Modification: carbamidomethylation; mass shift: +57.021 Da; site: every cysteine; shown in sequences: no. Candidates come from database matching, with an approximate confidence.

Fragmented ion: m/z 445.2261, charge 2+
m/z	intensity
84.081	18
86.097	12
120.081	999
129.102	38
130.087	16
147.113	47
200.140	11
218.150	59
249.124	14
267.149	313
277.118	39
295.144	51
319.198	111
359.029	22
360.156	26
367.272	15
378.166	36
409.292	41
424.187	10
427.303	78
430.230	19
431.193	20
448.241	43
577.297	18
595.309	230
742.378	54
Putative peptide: FFFETAK (prob. 99%)
Modified residues: none | Molecular formula: C45H60N8O11 | Cleavages seen: 6 of 6 | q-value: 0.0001 | Protein match: Uroporphyrinogen decarboxylase (hemE, P54224) | Measured neutral mass: 888.438 Da | Order not fixed by the main ion series: none
Assignments: immonium K-NH3 at 84.081; immonium F at 120.081; y1-H2O at 129.102; y1-NH3 at 130.087; y1 at 147.113; y2-H2O at 200.140; y2 at 218.150; internal-FE-CO at 249.124; a2 at 267.149; internal-FE at 277.118; b2 at 295.144; y3 at 319.198; internal-FET-H2O at 360.156; internal-FET at 378.166; internal-FFE at 424.187; y4-H2O at 430.230; y4 at 448.241; y5-H2O at 577.297; y5 at 595.309; y6 at 742.378

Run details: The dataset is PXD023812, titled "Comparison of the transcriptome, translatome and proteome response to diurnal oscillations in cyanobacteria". The specimen is from Synechocystis sp. PCC 6803 substr. GT-I. Conditions of this sample: strain: PCC 6803 substrain GT-I; material: cells; medium: BG-11; setting: turbidostat photobioreactor, artificial day-night light regime, 7% CO2. The sample was digested using trypsin. Spectra were acquired by HCD fragmentation; the instrument was Q Exactive HF.